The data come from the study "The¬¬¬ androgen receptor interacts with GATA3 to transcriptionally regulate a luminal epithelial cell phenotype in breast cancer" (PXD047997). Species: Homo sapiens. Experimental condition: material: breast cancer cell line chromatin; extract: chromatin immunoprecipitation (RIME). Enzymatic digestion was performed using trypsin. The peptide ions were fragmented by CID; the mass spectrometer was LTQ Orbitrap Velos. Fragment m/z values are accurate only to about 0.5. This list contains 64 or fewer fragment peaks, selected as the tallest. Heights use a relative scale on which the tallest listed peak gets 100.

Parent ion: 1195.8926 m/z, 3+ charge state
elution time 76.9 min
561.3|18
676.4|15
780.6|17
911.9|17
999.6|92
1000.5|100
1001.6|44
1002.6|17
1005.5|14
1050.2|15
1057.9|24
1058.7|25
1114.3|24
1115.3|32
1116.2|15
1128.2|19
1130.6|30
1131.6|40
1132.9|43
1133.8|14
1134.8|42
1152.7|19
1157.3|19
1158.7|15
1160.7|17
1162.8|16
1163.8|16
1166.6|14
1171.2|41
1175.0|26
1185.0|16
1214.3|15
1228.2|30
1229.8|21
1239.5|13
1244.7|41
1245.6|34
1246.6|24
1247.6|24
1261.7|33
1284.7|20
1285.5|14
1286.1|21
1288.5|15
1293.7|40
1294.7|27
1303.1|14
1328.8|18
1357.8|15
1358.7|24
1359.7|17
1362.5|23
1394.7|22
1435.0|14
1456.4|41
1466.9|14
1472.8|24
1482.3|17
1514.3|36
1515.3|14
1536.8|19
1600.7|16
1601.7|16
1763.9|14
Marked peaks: 561.3 y4; 676.4 y5 +N(deam); 1000.5 y8 +PNL; 1131.6 y9 +M; 1245.6 y10 +N; 1358.7 y11 +L; 1763.9 y14 +YEI; 1536.8 y25(2+); 1261.7 b11; 911.9 b16(2+); 1171.2 b20(2+); 1228.2 b21(2+) +N; 1293.7 b22(2+) +M; 1284.7 y21(2+) or b22-H2O(2+); 1600.7 y13 or y26(2+); 1001.6 y8 M+1; 1246.6 y10 M+1; 1359.7 y11 M+1
Possible sequences:
1. ADAQQNKFN(deam)KDQQSAFYEILNMPNLN(deam)EEQR: very low, 20%
2. ADAQQN(deam)KFNKDQQSAFYEILNMPNLN(deam)EEQR: very low, 20%
3. ADAQQNKFN(deam)KDQQSAFYEILNMPN(deam)LNEEQR: very low, 5%
4. ADAQQN(deam)KFNKDQQSAFYEILNMPN(deam)LNEEQR: very low, 5%
The fragments leave the site open.